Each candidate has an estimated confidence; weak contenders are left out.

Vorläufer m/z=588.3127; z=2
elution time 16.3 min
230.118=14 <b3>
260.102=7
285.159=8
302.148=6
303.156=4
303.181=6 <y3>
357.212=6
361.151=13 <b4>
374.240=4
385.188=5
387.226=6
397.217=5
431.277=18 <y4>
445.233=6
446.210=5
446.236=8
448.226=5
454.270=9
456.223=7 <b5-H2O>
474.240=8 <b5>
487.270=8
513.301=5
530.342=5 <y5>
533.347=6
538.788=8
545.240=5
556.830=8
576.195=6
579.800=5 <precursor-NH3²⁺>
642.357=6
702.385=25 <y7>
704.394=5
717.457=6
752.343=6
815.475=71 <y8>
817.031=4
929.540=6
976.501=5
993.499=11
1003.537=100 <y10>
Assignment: TAGMIGDVKGAR
Confidence: high, 99%
Alternative assignments: none in contention
Molecular formula: C48H86N16O16S; Calculated mass: 1174.6128 Da; Precursor error: -1.7 ppm; Share of listed intensity explained: 60%; Bond coverage: 7 of 11; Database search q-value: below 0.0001; Source protein: Aconitate hydratase (acnA, Q57FS8); Location: 654-665; Neutral mass: 1174.611 Da

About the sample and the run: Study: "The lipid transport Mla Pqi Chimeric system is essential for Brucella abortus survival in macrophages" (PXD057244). The sample was prepared from Brucella abortus. Recorded for this sample: material: cell lysate; extract: Strep-tag affinity pull-down of MpcA (MagStrep XT beads). Peptides were generated by digestion with trypsin. Which instrument? timsTOF Pro.